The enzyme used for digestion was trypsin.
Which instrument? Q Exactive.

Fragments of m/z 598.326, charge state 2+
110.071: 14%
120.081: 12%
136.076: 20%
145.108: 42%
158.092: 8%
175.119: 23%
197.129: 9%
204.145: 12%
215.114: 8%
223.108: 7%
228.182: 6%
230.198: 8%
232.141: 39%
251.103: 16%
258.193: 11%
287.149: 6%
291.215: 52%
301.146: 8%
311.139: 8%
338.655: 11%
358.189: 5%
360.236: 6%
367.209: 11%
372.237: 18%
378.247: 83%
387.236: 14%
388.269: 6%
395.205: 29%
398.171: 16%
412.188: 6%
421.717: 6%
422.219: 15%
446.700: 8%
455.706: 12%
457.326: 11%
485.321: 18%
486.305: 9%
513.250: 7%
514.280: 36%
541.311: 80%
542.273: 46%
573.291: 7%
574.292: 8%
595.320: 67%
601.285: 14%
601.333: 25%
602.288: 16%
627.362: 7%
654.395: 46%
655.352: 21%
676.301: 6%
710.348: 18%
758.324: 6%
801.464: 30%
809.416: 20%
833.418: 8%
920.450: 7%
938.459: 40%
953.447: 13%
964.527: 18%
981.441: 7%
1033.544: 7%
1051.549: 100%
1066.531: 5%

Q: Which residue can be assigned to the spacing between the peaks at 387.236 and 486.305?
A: They sit 99.069 apart, and that matches valine (V) (residue mass 99.068).

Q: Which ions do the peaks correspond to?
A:
- 136.076: Imm-Y
- 145.108: intact tag
- 158.092: y1-NH3
- 175.119: y1
- 215.114: y2-NH3
- 230.198: a1
- 232.141: y2
- 258.193: b1
- 387.236: b2
- 486.305: b3
- 595.320: y5
- 601.333: b4
- 710.348: y6
- 809.416: y7
- 833.418: b6-H2O
- 920.450: y8-H2O
- 938.459: y8

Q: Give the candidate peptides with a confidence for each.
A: [+144.1021]-LEVDYSIGR
Conf.: confident

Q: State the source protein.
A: COP9 signalosome complex subunit 7a (Cops7a, Q9CZ04), residues 152 to 160.

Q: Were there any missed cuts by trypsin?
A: It has none.

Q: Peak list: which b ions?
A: b1, b2, b3 and b4.